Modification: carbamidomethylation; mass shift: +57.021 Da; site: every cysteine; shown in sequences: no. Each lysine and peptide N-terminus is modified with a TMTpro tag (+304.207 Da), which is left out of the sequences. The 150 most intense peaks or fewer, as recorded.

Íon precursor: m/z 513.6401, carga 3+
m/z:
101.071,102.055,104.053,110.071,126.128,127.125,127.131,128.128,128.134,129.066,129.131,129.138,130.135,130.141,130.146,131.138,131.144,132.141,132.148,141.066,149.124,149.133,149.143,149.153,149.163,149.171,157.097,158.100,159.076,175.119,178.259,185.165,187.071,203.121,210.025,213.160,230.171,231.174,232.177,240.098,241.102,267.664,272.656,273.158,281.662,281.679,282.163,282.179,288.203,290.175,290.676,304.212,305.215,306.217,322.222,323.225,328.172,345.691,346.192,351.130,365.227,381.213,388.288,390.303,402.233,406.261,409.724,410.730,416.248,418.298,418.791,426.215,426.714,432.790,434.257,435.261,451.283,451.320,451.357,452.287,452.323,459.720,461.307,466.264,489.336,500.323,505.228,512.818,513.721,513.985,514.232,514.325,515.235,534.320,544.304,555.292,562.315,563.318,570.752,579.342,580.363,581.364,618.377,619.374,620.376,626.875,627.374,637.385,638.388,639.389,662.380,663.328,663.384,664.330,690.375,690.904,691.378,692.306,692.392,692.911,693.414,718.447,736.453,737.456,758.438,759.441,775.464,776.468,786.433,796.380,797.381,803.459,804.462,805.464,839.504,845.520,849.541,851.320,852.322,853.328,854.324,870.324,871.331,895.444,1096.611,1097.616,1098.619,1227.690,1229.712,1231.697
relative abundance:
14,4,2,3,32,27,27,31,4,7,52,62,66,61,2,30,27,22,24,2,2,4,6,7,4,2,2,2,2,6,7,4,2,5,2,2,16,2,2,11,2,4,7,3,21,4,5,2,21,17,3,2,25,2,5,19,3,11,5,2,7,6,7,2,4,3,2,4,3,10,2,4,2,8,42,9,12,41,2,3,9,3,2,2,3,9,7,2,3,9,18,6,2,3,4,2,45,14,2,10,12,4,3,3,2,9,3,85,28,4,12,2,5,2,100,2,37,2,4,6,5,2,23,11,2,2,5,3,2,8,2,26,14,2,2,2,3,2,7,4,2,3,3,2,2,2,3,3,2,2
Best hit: EQQLVGEK
Conf.: 0.99
PTMs: only the fixed ones
Calculated mass: 1537.8961 Da
Explained intensity: 70%
Ions assigned:
Imm-Q: 101.071
Imm-E: 102.055
reporter: 126.128
reporter: 127.125
reporter: 127.131
reporter: 128.128
reporter: 128.134
reporter: 129.131
reporter: 129.138
reporter: 130.135
reporter: 130.141
reporter: 130.146
reporter: 131.138
reporter: 131.144
reporter: 132.141
reporter: 132.148
VG internal: 157.097
GE-CO internal: 159.076
LV-CO internal: 185.165
GE internal: 187.071
LV internal: 213.160
y2-H2O^2: 281.679
y2-H2O^2 13C: 282.179
cleaved tag: 305.215
cleaved tag 13C: 306.217
a1: 406.261
b1: 434.257
b1 13C: 435.261
y1: 451.320
y1 13C: 452.323
a2: 534.320
b2-H2O: 544.304
b2: 562.315
b2 13C: 563.318
y2: 580.363
y2 13C: 581.364
y3-H2O: 619.374
y3-H2O 13C: 620.376
y3: 637.385
y3 13C: 638.388
y3 13C2: 639.389
a3: 662.380
a3 13C: 663.384
b3: 690.375
b3 13C: 691.378
y4-H2O: 718.447
y4: 736.453
y4 13C: 737.456
a4: 775.464
a4 13C: 776.468
b4-NH3: 786.433
b4: 803.459
b4 13C: 804.462
b4 13C2: 805.464
y5: 849.541

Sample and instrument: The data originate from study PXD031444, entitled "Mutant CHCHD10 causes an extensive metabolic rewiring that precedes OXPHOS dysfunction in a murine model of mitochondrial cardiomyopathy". Origin (species): Mus musculus. Recorded for this sample: material: heart. Peptides were generated by digestion with trypsin. Mass spectrometer Orbitrap Fusion Lumos, fragmentation HCD.